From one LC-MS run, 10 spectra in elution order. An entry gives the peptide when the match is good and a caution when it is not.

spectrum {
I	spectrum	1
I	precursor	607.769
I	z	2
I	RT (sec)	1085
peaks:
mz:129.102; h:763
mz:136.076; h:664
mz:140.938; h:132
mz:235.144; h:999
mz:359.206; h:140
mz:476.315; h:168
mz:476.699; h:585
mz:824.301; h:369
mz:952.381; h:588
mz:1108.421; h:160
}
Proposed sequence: YVKDC[Carbamidomethyl]NC[Carbamidomethyl]QK - 0.90
Cleavages seen: 2 of 8
From protein: Multimerin-2 (MMRN2, Q9H8L6)
Observed mass: 1213.523 Da
Peak assignments:
824.30 y6+
952.38 y7+
476.70 y7++
129.10 y1-H2O+
235.14 a2+
136.08 Y immonium

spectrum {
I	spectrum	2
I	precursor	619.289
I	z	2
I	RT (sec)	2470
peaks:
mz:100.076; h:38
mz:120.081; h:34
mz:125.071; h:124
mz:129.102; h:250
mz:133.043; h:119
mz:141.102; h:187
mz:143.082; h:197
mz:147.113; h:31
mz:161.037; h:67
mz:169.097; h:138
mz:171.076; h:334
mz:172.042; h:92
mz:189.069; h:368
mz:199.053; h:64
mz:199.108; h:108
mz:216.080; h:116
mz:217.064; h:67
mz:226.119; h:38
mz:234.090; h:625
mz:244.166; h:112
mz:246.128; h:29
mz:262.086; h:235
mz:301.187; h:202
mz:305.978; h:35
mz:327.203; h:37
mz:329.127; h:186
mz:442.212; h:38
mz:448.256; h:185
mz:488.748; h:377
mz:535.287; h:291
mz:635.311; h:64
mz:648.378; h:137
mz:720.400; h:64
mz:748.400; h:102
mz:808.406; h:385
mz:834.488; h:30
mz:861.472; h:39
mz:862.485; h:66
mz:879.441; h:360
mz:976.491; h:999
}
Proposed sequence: C[Carbamidomethyl]TPAC[Carbamidomethyl]ISFGPK - 0.99
Cleavages seen: 9 of 10
From protein: Heat shock 70 kDa protein 4 (HSPA4, P34932)
Observed mass: 1236.563 Da
Peak assignments:
147.11 y1+
244.17 y2+
301.19 y3+
448.26 y4+
535.29 y5+
648.38 y6+
808.41 y7+
879.44 y8+
976.49 y9+
488.75 y9++
262.09 b2+
129.10 y1-H2O+
133.04 a1+
234.09 a2+
141.10 PA-CO internal
169.10 PA internal
199.11 TP internal
329.13 PAC[Carbamidomethyl] internal
442.21 PAC[Carbamidomethyl]I internal
120.08 F immonium

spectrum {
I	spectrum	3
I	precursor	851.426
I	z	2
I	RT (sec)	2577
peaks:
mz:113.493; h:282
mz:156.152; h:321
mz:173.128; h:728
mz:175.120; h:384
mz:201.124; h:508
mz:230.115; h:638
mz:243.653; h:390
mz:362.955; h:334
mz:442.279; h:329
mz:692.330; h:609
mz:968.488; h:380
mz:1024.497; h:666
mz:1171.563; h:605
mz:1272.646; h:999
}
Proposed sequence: SLTQTFGDDKYSLAR - 0.90
Cleavages seen: 5 of 14
From protein: DIS3-like exonuclease 2 (DIS3L2, Q8IYB7)
Observed mass: 1700.837 Da
Peak assignments:
175.12 y1+
1024.50 y9+
1171.56 y10+
1272.65 y11+
201.12 b2+
692.33 y12-NH3++
173.13 a2+
230.12 TQ internal

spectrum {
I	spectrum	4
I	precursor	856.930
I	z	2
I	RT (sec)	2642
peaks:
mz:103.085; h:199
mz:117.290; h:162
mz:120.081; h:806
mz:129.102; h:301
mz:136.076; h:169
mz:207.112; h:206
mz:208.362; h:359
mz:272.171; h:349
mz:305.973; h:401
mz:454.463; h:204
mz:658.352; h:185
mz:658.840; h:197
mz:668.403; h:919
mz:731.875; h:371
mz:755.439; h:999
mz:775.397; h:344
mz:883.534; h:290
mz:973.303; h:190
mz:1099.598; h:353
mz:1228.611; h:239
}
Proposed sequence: YSFSEDTKSPLSVPR - 0.99
Cleavages seen: 8 of 14
From protein: Sorbin and SH3 domain-containing protein 1 (SORBS1, Q9BX66)
Observed mass: 1711.845 Da
Peak assignments:
272.17 y2+
668.40 y6+
755.44 y7+
883.53 y8+
1099.60 y10+
658.35 y12++
731.88 y13++
775.40 y14++
120.08 F immonium
136.08 Y immonium

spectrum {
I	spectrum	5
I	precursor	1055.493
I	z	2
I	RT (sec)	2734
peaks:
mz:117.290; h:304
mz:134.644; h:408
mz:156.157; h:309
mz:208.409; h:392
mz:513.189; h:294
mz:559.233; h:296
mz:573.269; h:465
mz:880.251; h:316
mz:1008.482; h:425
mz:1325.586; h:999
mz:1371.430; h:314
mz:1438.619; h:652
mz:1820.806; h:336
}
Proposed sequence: EAVC[Carbamidomethyl]IVLSDDTC[Carbamidomethyl]SDEKIR - 0.60 or something else - 0.40
Observed mass: 2108.971 Da
Peak assignments:
1008.48 y8+
1325.59 y11+
1438.62 y12+
573.27 b5+

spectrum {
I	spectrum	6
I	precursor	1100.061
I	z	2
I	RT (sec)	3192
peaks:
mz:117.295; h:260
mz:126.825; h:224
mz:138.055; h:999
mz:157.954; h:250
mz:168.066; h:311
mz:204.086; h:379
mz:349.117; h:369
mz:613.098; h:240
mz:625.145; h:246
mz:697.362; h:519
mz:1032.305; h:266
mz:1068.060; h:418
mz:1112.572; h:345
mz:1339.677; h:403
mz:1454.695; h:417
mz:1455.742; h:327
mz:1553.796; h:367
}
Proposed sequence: NSM[Oxidation]IALVDNLASKEPYYVR - 0.90
Cleavages seen: 4 of 18
From protein: Unconventional myosin-Id (MYO1D, O94832)
Observed mass: 2198.107 Da
Peak assignments:
697.36 y5+
1112.57 y9+
1553.80 y13+
349.12 b3+
1068.06 prec-CH4SO++

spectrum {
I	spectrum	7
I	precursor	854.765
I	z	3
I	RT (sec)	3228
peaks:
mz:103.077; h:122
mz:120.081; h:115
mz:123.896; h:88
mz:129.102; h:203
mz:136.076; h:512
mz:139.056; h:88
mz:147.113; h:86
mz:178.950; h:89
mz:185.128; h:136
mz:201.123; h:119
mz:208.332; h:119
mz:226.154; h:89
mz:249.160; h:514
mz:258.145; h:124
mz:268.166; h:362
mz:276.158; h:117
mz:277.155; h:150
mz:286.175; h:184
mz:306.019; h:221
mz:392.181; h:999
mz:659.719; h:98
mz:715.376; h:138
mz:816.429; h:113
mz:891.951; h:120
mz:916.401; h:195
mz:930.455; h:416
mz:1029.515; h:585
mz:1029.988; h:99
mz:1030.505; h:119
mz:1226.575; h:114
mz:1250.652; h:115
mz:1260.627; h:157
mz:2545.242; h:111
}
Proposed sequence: YLDIPKM[Oxidation]LDAEDIVNTARPDEK - 0.90
Cleavages seen: 8 of 21
From protein: Alpha-actinin-4 (ACTN4, O43707)
Observed mass: 2561.273 Da
Peak assignments:
147.11 y1+
276.16 y2+
715.38 y6+
816.43 y7+
930.46 y8+
1029.52 y9+
277.16 b2+
392.18 b3+
129.10 y1-H2O+
258.15 y2-H2O+
249.16 a2+
226.15 PK internal
136.08 Y immonium

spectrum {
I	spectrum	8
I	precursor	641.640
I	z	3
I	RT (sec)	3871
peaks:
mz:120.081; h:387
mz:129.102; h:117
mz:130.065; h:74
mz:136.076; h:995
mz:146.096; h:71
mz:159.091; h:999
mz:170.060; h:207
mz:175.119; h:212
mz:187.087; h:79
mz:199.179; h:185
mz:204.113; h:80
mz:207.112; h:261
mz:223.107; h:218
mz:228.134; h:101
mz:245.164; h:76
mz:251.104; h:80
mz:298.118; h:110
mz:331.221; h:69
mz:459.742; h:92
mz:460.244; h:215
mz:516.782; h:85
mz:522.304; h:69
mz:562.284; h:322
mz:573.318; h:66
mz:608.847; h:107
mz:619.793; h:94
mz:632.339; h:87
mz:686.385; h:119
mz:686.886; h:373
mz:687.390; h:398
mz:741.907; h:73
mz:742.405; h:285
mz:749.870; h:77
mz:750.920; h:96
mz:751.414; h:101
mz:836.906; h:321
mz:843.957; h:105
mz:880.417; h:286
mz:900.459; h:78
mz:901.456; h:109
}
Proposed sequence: YSSSFLDSGWRDLFSR - 0.90
Cleavages seen: 7 of 15
From protein: Phosphofurin acidic cluster sorting protein 1 (PACS1, Q6VY07)
Observed mass: 1921.898 Da
Peak assignments:
175.12 y1+
522.30 y4+
562.28 y9++
619.79 y10++
749.87 y12++
836.91 y14++
880.42 y15++
251.10 b2+
223.11 a2+
120.08 F immonium
136.08 Y immonium
159.09 W immonium

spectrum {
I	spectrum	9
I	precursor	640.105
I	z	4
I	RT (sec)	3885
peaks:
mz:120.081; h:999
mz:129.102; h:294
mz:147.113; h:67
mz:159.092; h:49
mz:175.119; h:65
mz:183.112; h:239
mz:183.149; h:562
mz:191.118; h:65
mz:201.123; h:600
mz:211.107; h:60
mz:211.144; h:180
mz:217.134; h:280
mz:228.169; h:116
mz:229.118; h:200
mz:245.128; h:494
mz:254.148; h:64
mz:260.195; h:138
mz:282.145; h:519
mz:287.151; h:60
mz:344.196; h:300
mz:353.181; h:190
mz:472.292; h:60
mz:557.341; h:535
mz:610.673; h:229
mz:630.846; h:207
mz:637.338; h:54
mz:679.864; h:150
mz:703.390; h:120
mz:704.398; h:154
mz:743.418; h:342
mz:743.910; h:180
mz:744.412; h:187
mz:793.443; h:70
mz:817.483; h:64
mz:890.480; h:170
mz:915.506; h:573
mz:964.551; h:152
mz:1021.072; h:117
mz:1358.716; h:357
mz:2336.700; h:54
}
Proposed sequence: EVAAFPLPFVKPENKFWPTIAR - 0.90
Cleavages seen: 9 of 21
From protein: Glycine dehydrogenase (decarboxylating), mitochondrial (GLDC, P23378)
Observed mass: 2556.391 Da
Peak assignments:
175.12 y1+
557.34 y5+
743.42 y6+
890.48 y7+
1358.72 y11+
679.86 y11++
743.91 y12++
793.44 y13++
915.51 y15++
610.67 y15+++
229.12 b2+
211.11 b2-H2O+
282.15 b3-H2O+
353.18 b4-H2O+
201.12 a2+
183.15 PL-CO internal
211.14 PL internal
217.13 FP-CO internal
228.17 VK internal
245.13 FP internal
344.20 PFV internal
472.29 PFVK internal
120.08 F immonium
159.09 W immonium
744.41 y12++ isotope

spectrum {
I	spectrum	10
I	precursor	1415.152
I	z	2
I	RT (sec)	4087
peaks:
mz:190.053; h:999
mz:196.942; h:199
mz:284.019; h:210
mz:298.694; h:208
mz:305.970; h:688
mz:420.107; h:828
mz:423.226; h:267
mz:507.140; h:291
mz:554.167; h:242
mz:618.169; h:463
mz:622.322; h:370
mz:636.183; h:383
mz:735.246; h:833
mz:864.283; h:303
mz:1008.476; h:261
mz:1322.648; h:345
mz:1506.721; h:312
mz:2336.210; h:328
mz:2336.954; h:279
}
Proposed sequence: [Acetyl]-M[Oxidation]DDSEVESTASILASVKEQEAQFEK - 0.90
Cleavages seen: 10 of 24
From protein: Catenin delta-1 (CTNND1, O60716)
Observed mass: 2828.289 Da
Peak assignments:
423.23 y3+
622.32 y5+
1008.48 y8+
1322.65 y11+
190.05 b1+
420.11 b3+
507.14 b4+
636.18 b5+
735.25 b6+
864.28 b7+
618.17 b5-H2O+

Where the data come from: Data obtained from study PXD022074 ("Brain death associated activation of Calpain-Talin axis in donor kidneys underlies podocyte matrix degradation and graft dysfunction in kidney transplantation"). The analysed material came from Homo sapiens. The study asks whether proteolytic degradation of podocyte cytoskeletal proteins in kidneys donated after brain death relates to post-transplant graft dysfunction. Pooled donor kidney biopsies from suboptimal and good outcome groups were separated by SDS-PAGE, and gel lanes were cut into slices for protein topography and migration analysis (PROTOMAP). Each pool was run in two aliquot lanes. Recorded for this sample: run type: fraction series; material: kidney cortex biopsy, pooled; fraction: gel slice 07. The digestion used trypsin. The mass spectrometer used for acquisition was Q Exactive HF.